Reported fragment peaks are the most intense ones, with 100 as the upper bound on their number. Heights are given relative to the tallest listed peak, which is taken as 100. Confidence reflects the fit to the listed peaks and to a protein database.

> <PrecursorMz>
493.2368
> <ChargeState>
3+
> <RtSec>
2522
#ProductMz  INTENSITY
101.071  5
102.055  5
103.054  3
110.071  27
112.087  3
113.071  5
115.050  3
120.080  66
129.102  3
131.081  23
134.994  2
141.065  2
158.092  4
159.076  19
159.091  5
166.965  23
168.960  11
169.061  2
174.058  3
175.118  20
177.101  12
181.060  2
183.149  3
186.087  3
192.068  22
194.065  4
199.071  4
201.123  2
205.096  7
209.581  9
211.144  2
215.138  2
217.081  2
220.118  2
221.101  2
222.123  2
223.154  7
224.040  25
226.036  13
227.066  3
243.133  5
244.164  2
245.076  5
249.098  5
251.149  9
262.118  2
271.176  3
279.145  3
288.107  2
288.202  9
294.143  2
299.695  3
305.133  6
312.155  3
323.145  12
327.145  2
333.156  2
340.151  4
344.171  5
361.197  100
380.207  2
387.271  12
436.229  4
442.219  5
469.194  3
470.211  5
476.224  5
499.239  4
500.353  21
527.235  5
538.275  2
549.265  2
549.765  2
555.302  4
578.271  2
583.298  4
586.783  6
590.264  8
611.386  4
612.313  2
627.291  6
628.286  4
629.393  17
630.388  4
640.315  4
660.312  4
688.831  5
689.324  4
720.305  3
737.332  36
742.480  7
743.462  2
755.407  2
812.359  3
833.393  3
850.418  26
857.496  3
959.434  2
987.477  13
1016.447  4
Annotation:
y1 175.118
y2 361.197
y3 476.224
y4 590.264
y5 737.332
y6 850.418
y7 987.477
y9^2+ 586.783
y10^2+ 660.312
y11^2+ 688.831
b2 159.076
b6 628.286
y1-NH3 158.092
y2-NH3 344.171
y5-NH3 720.305
y6-NH3 833.393
y8-H2O^2+ 549.265
y9-NH3^2+ 578.271
b2-H2O 141.065
a2 131.081
int(GF-CO) 177.101
int(GQ) 186.087
int(GF) 205.096
int(HL-CO) 223.154
int(HL) 251.149
int(FN) 262.118
int(GQH) 323.145
int(FGQ) 333.156
int(GQHL) 436.229
int(FGQH) 470.211
Imm-Q 101.071
Imm-H 110.071
Imm-R-NH3 112.087
Imm-F 120.080
Imm-W 159.091
y8-H2O^2+ 13C 549.765
Proposed peptide: TGFGQHLFNDWR (prob. 0.99)
Modifications: none
Chemical formula: C68H92N20O18
Monoisotopic mass: 1476.6898 Da
Precursor error: -0.9 ppm
Observed mass: 1476.689 Da
Stretches of unproven order: G4-Q5
Likely also present: EDLELVLR, charge 2, m/z 493.78; its peaks: b2 245.076, y2 288.202, y3 387.271, y4 500.353, y5 629.393, y6 742.480

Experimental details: The protein sample was treated with trypsin for digestion. Acquisition was done on Q Exactive HF.